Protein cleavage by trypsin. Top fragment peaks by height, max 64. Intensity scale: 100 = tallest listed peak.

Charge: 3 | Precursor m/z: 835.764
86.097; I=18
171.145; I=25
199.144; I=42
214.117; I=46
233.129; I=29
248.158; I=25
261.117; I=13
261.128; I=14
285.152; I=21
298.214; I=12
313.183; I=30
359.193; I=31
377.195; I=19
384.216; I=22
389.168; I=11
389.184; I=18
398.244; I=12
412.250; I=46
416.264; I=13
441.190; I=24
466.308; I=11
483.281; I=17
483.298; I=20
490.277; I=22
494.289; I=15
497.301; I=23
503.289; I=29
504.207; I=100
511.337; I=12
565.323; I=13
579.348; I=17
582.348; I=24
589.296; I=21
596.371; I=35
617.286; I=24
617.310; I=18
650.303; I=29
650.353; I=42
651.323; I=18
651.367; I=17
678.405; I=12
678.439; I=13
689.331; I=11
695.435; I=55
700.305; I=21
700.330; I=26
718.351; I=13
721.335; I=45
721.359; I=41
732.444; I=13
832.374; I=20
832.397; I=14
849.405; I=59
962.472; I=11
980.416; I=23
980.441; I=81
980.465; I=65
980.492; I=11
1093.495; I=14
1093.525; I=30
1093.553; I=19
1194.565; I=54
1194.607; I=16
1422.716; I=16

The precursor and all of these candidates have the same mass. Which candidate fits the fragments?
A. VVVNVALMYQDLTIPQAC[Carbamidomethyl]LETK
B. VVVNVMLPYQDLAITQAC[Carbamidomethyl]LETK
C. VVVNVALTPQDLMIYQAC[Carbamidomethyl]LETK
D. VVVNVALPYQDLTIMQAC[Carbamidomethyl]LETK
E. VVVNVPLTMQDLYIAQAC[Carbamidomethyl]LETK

The answer is D, VVVNVALPYQDLTIMQAC[Carbamidomethyl]LETK. Ion matches (b and y): 9 for A, 7 for B, 9 for C, 13 for D and 7 for E.

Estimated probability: 99%
Peak assignments: 248.158 y2, 377.195 y3, 490.277 y4, 650.303 y5, 721.359 y6, 849.405 y7, 980.465 y8, 1093.525 y9, 1194.565 y10, 1422.716 y12, 962.472 y16++, 199.144 b2, 298.214 b3, 412.250 b4, 582.348 b6, 695.435 b7, 359.193 y3-H2O, 832.397 y7-NH3, 1194.607 y21-H2O++, 494.289 b5-NH3, 565.323 b6-NH3, 678.405 b7-NH3, 171.145 a2, 285.152 internal NVA, 313.183 internal VVN, 504.207 internal PYQD, 617.286 internal PYQDL, 86.097 L/I immonium